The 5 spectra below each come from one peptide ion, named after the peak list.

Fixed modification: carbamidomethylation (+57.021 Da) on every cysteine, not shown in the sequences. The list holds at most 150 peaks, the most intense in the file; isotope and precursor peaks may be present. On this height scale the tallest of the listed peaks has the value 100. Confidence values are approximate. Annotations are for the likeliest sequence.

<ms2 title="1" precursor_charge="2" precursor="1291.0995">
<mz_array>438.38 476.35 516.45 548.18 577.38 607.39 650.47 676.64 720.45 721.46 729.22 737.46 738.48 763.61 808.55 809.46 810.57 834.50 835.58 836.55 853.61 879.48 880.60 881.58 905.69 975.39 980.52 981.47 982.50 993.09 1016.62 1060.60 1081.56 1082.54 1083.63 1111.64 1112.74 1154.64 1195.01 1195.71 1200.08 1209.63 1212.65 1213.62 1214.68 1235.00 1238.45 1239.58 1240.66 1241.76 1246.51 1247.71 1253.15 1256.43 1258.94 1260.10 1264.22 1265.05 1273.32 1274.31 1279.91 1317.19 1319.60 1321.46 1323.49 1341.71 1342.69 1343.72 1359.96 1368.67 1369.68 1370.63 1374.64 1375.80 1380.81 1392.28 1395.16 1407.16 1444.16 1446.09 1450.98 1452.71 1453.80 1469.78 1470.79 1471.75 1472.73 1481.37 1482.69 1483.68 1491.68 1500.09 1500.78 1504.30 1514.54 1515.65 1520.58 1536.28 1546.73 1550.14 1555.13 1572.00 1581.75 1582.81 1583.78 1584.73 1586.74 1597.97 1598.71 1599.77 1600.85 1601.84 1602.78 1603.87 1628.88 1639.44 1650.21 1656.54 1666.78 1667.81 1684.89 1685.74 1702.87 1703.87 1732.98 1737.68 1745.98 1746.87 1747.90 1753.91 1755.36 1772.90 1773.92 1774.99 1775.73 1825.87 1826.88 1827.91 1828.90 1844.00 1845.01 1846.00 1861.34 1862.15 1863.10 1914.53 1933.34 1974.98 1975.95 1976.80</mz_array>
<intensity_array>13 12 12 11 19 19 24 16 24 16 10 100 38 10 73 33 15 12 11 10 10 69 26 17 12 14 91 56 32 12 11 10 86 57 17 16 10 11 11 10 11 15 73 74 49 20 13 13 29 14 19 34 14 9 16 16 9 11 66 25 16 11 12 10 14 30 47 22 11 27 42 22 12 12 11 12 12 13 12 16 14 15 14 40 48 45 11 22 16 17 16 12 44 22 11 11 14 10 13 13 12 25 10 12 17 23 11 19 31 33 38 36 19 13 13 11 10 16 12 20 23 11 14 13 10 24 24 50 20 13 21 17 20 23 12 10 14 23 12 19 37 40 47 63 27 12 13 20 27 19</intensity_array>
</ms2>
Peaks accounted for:
y4 476.35
y6 +SS 650.47
y7 +S 737.46
y8 +A 808.55
y9 +A 879.48
y10 +T 980.52
y11 +T 1081.56
y12 +M 1212.65
y13 +E 1341.71
y14 +Q 1469.78
y15 +E 1598.71
y16 +F 1745.98
b5 607.39
b6 +L 720.45
b9 +DFE 1111.64
b11 +QE 1368.67
b13 +MT 1600.85
b15 +TA 1772.90
y14-NH3 1452.71
y15-NH3 1581.75
b12-NH3 1482.69
b13-H2O 1582.81
b13-NH3 1583.78
b16-H2O 1825.87
b16-NH3 1826.88
y7 iso1 738.48
y8 iso1 809.46
y9 iso1 880.60
y10 iso1 981.47
y11 iso1 1082.54
b9 iso1 1112.74
y14-NH3 iso1 1453.80
b12-NH3 iso1 1483.68
y15 iso1 1599.77
b13 iso1 1601.84
b15 iso1 1773.92
Proposed peptide: LCYVALDFEQEMTTAASSSSLEK via the M+1 peak, probability 90%
Formula: C110H174N26O41S2 | Observed mass: 2580.184 Da (M+1 peak)

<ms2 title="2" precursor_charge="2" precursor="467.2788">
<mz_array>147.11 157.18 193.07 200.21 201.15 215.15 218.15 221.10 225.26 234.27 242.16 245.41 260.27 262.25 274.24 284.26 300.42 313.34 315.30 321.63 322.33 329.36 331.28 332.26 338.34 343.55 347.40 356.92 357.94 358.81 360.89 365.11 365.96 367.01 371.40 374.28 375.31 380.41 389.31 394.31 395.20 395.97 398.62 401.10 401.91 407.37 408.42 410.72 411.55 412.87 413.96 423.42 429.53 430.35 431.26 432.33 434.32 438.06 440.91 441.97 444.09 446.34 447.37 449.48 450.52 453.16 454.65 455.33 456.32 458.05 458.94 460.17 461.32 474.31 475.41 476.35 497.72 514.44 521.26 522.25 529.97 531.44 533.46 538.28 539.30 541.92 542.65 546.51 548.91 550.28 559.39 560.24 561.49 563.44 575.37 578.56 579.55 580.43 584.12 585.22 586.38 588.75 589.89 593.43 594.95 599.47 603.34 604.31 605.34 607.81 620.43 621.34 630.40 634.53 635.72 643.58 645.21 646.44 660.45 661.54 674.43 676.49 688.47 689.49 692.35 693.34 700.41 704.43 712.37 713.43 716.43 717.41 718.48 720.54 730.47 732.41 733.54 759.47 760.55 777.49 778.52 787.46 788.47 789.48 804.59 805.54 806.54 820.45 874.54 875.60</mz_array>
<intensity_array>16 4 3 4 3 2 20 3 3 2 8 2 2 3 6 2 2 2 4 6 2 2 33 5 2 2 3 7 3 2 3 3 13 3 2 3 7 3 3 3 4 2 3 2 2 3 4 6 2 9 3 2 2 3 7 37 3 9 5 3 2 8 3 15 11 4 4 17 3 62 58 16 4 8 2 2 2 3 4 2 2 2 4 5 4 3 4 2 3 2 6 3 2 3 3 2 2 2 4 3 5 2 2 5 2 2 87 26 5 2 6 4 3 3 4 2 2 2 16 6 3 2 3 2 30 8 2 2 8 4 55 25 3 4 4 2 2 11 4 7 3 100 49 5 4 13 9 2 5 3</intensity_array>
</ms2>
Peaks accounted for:
y1 +K 147.11
y2 +A 218.15
y3 +L 331.28
y5 +VE 559.39
y6 +A 630.40
y7 +F 777.49
b3 +RFA 375.31
b4 +V 474.31
b5 +E 603.34
b6 +L 716.43
b7 +A 787.46
a4 446.34
y7-H2O or a7 759.47
precursor-H2O(2+) 458.05
b4 iso1 475.41
y5 iso1 560.24
b5 iso1 604.31
b6 iso1 717.41
y7 iso1 778.52
b7 iso1 788.47
Proposed peptide: RFAVELAK, probability 99%
Formula: C43H72N12O11 | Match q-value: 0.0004 | Observed mass: 932.543 Da

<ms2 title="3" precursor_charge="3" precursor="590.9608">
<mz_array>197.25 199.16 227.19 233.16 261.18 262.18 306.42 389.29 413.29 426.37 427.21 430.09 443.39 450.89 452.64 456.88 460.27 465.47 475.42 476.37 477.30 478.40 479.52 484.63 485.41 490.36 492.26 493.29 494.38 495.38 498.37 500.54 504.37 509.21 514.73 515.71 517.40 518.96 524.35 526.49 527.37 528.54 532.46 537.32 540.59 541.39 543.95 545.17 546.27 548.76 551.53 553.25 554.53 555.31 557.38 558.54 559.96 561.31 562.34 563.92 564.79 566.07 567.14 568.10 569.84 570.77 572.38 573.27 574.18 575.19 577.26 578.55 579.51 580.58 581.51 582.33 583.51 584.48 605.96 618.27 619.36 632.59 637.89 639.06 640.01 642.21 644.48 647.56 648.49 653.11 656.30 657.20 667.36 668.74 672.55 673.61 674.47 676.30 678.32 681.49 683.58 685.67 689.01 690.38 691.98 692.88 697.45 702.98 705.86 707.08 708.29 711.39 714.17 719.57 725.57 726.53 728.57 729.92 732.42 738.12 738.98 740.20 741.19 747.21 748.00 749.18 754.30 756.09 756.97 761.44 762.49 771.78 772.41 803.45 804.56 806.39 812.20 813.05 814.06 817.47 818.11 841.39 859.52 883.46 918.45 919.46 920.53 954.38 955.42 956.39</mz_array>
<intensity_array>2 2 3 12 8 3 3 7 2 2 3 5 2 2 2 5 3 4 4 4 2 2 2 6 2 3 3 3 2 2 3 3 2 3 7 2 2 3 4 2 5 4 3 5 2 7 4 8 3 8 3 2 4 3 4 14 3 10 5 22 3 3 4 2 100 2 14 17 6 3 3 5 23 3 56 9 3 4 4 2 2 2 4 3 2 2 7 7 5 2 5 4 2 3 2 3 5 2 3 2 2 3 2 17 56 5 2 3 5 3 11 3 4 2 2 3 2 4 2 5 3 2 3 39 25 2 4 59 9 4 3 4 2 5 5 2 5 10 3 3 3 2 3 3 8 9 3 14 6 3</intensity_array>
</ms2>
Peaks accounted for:
y4 490.36
y5 +A 561.31
y6 +E 690.38
y8 +DL 918.45
y12(2+) 691.98
y13(2+) +Q 756.09
b2 +M[+15.9949]L 261.18
b14(2+) 813.05
b6-NH3 708.29
a2 233.16
y5 iso1 562.34
Proposed peptide: M[+15.9949]LQAQHQDLEAELTK, probability 99%
Formula: C74H123N21O27S | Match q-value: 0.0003 | Observed mass: 1769.861 Da

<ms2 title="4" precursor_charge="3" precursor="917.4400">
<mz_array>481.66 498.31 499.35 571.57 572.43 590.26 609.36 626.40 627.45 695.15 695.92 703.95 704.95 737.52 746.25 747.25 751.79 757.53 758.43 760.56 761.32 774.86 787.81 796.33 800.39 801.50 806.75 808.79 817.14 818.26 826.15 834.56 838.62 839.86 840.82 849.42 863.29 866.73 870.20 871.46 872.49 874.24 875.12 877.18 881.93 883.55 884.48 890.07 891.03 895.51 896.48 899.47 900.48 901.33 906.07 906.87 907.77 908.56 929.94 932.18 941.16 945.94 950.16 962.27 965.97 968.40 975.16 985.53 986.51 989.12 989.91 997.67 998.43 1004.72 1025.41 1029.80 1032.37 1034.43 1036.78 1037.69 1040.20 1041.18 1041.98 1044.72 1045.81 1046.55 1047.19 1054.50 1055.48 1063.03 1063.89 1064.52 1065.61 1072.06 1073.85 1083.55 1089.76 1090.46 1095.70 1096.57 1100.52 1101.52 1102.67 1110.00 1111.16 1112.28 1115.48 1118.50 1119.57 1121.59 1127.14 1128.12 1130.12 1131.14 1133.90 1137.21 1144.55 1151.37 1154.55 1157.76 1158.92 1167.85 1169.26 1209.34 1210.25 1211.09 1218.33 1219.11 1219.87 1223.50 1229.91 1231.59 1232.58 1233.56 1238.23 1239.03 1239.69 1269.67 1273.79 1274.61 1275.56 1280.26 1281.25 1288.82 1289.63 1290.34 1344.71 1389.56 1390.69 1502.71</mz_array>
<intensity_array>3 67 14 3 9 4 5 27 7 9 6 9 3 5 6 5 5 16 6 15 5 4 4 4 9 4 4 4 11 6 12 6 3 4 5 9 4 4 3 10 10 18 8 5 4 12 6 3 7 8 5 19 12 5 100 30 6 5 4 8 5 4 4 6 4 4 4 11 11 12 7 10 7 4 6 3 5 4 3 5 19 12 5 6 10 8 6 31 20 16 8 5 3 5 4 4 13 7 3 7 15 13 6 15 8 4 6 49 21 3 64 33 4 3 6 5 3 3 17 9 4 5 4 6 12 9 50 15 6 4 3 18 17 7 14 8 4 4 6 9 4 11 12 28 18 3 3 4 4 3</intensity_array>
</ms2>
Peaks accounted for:
y4 498.31
y5 +Q 626.40
y6 +M 757.53
y7 +N 871.46
y8 +N 985.53
y9 +D 1100.52
y10 +M 1231.59
y11 +I 1344.71
y17(2+) 1045.81
y21(2+) 1238.23
b5 590.26
b12(2+) 703.95
b13(2+) +I 760.56
b15(2+) +MD 883.55
b17(2+) +NN 997.67
b18(2+) +M 1063.03
b19(2+) +Q 1127.14
b22(2+) +PLI 1288.82
b7-NH3 800.39
b11-NH3 1274.61
y4 iso1 499.35
y5 iso1 627.45
y6 iso1 758.43
b7-NH3 iso1 801.50
y10 iso1 1232.58
b11-NH3 iso1 1275.56
Proposed peptide: QFCGPARPFVMDIMDNNMQPLIR, probability 99%
Formula: C119H188N34O33S4 | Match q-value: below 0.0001 | Observed mass: 2749.298 Da

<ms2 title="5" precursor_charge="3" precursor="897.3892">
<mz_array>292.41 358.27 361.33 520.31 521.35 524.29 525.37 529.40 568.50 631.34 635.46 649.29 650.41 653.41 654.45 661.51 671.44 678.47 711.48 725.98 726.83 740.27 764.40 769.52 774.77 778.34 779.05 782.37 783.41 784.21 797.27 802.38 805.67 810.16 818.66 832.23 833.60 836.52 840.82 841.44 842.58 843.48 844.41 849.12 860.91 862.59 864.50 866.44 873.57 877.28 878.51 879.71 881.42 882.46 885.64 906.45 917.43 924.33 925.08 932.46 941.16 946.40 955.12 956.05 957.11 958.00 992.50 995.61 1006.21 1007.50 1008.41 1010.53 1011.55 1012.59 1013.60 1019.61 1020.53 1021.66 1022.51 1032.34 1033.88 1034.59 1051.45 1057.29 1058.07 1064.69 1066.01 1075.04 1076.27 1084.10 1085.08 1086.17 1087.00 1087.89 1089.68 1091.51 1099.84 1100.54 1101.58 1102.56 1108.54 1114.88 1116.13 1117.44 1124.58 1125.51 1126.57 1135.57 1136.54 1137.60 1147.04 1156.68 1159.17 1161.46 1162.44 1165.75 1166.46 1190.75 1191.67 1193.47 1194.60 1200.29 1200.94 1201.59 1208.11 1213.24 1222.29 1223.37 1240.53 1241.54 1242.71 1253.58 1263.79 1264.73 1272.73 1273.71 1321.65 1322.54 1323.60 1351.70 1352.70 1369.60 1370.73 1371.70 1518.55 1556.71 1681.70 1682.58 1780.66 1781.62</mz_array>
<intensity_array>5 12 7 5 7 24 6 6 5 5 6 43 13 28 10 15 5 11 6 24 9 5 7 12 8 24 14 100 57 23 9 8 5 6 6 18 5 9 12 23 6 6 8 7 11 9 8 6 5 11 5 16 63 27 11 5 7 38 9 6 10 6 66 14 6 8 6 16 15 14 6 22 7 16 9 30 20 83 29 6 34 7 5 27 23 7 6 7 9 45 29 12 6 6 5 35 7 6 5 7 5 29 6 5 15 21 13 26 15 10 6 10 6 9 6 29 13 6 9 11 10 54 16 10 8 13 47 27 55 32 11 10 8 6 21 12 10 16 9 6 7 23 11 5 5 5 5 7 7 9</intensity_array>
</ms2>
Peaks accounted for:
y4 524.29
y5 +E 653.41
y6 +E 782.37
y7 +V 881.42
y8 +E 1010.53
y9 +D 1125.51
y10 +D 1240.53
y11 +E 1369.60
y12(2+) +W 778.34
y16(2+) 1021.66
y19(2+) +PME 1200.29
b4 520.31
b5 +E 649.29
b7 +PM 877.28
b9 +EE 1135.57
b10 +W 1321.65
b10(2+) 661.51
b11(2+) +E 725.98
b13(2+) +DD 840.82
b15(2+) +EV 955.12
b16(2+) +E 1019.61
b17(2+) +E 1084.10
b18(2+) +Y 1165.75
b19(2+) +I 1222.29
y6-H2O 764.40
y7-NH3 864.50
y8-H2O 992.50
y9-NH3 1108.54
y12-H2O(2+) 769.52
y16-H2O(2+) 1012.59
b5-H2O 631.34
b9-H2O 1117.44
b18-H2O(2+) 1156.68
b20(2+) or y20-H2O(2+) 1272.73
y4 iso1 525.37
b5 iso1 650.41
y5 iso1 654.45
y7 iso1 882.46
y8 iso1 1011.55
y9 iso1 1126.57
b9 iso1 1136.54
y10 iso1 1241.54
y11 iso1 1370.73
Proposed peptide: KYPMEPMEEWEDDEVEEYITK, probability 99%
Formula: C119H172N24O43S2 | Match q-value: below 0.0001 | Observed mass: 2689.146 Da

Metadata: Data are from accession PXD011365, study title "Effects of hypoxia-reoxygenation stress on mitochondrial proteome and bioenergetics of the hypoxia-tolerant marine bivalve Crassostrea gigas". organism=Magallana gigas. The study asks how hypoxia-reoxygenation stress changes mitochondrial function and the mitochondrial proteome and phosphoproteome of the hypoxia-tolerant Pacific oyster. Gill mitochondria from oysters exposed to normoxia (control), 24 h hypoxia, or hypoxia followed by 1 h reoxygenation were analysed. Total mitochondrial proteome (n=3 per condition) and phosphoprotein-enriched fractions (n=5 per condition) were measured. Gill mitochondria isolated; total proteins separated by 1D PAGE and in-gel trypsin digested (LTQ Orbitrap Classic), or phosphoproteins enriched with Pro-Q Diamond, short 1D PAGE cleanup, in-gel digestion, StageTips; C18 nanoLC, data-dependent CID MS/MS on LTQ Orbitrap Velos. Digest: trypsin. The fragment scans are low resolution (about ±0.5 m/z).